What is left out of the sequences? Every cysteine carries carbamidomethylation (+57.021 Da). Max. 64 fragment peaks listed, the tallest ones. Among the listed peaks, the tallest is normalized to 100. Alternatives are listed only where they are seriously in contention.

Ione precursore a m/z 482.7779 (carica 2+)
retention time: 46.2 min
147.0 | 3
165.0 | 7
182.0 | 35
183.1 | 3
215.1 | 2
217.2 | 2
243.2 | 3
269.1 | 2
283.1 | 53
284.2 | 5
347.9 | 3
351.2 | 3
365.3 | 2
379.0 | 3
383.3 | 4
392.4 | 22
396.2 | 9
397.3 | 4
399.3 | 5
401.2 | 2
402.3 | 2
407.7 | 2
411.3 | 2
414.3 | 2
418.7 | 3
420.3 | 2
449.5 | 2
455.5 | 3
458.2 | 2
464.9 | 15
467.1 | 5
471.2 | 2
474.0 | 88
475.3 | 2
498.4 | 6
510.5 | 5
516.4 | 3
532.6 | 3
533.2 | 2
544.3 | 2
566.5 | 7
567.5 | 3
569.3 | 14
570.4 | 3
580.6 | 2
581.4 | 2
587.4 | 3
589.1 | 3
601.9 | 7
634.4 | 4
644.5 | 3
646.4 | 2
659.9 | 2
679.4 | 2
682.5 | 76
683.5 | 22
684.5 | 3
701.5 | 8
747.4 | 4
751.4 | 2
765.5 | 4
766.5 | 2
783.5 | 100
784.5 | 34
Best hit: RLEVALTY
Estimated probability: 99%
Calculated mass: 963.5389 Da; Explained intensity: 74%; Cleavages seen: 5 of 7; Taxon: Cutibacterium granulosum; Precursor neutral mass: 963.541 Da; Order not fixed by the main ion series: R1-E3
Peak labels: 182.0 y1 | 283.1 y2 | 392.4 b7 2+ | 396.2 y3 | 399.3 b3 | 474.0 prec-H2O 2+ | 498.4 b4 | 569.3 b5 | 570.4 b5 13C | 682.5 b6 | 683.5 b6 13C | 765.5 b7-H2O | 783.5 b7 | 784.5 b7 13C

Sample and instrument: The analysed material came from Cutibacterium granulosum DSM 20700. Proteolytic enzyme: trypsin. The peptide ions were fragmented by CID; the mass spectrometer was Orbitrap Fusion Lumos. MS2 resolution: low (0.5 m/z tolerance).